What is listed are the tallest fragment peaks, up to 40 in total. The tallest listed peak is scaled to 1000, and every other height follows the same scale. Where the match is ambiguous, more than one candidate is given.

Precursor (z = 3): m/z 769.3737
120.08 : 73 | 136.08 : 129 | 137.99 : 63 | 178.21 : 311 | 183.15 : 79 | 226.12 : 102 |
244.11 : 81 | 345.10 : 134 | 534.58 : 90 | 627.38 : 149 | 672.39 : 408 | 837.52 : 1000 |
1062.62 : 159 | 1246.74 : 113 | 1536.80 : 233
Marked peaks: {"226.12": "PQ internal", "345.10": "b3", "627.38": "y5", "672.39": "y12^2", "837.52": "y7", "1062.62": "y9", "1246.74": "y11"}
Peptide call: DDNMANTSNPPSPQPLPELLR
Estimated confidence: strong, 90%
Elemental formula: C97H156N28O35S | Intensity explained: 66% | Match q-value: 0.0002 | Source protein: Nipped-B protein (LOC113506996, A0A7E5WYT9) | Protein's organism: Trichoplusia ni | Stretches of unproven order: D1-N3, M4-N9, P11-S12, P13-Q14, P15-L16, P17-R21

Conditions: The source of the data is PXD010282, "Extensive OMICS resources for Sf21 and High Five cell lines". The study covers Spodoptera frugiperda and Trichoplusia ni. Recorded for this sample: strain: High Five; material: cells; extract: tryptic peptides, high pH reversed-phase prefractionated; method: MaxQuant Andromeda peak list, HCD FTMS. Digestion enzyme: trypsin. These are deconvoluted peaks, so an ion of higher charge, the precursor included, can appear at its 1+ m/z.